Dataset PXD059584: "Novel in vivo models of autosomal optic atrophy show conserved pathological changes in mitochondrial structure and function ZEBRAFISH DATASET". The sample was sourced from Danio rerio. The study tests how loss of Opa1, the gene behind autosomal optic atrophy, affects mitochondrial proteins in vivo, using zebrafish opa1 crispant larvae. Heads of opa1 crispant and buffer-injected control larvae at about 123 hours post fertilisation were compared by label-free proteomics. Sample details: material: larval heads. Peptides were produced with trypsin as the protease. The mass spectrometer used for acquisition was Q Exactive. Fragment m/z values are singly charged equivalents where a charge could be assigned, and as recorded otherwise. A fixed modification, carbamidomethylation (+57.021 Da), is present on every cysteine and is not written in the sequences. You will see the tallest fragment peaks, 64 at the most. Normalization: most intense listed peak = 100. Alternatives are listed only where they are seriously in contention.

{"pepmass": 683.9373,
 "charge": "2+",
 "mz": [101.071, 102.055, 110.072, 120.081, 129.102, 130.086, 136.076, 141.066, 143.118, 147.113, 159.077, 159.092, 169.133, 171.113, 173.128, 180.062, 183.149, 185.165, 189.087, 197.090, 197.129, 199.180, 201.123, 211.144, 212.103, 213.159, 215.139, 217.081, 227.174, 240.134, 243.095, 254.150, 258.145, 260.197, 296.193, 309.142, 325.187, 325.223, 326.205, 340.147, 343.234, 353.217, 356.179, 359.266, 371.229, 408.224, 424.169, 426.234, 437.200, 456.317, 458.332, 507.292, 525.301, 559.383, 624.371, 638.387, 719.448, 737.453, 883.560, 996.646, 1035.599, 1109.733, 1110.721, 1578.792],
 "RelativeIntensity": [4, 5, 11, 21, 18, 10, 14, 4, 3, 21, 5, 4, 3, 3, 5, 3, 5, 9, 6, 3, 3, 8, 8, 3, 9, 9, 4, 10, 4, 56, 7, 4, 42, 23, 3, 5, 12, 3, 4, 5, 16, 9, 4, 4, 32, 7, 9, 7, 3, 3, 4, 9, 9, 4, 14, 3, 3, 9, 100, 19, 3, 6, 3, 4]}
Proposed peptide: GTVIIPNLTVVLK
Match probability: 99%
Close rivals: n/a
Formula: C64H115N15O17 | Monoisotopic mass: 1365.8595 Da | Matched intensity: 73% | Bond coverage: 9 of 12 | Protein match: Cytochrome P450 2X7 (cyp2x7, F1QSM3) | Residues: 381-393 | Protein's organism: Danio rerio
Peak labels:
883.560,y8+
240.134,b3-H2O+
258.145,b3+
371.229,b4+
260.197,y2+
147.113,y1+
996.646,y9+
129.102,y1-H2O+
343.234,a4+
624.371,internal PNLTVV
325.187,internal IPN
130.086,y1-NH3+
212.103,internal PN
185.165,internal VI-CO
353.217,b4-H2O+
525.301,internal PNLTV
213.159,internal VI
201.123,internal TV
199.180,internal II-CO
426.234,internal PNLT
1109.733,y10+
173.128,internal TV-CO
183.149,internal IP-CO
159.077,b2+
559.383,y5+
227.174,internal II
215.139,internal LT
359.266,y3+
458.332,y4+
141.066,b2-H2O+
197.129,internal LT-H2O
211.144,internal IP